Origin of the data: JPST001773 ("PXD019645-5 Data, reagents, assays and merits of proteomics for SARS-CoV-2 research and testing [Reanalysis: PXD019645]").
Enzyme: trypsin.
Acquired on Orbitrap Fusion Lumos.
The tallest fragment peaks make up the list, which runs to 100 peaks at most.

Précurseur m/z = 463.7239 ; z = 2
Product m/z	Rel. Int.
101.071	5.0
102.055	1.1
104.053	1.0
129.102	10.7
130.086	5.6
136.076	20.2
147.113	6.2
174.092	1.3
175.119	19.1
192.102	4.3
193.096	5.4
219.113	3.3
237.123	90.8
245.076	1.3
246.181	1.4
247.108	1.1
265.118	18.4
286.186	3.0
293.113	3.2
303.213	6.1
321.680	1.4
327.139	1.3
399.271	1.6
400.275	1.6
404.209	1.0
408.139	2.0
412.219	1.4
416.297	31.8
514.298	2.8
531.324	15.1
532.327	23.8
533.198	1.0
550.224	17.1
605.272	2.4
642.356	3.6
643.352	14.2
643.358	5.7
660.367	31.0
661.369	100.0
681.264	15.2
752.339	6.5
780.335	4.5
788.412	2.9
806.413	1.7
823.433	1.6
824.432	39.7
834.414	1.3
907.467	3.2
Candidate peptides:
#1 YRDDMVK (probable)
Elemental formula: C39H63N11O13S
Calculated monoisotopic mass: 925.4328 Da
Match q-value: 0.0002
Fragment ions: y1 = 147.113; y2 = 246.181; b4 = 550.224; b5 = 681.264; b6 = 780.335; y1-H2O = 129.102; y1-NH3 = 130.086; b4-NH3 = 533.198; a6 = 752.339; immonium M = 104.053; immonium Y = 136.076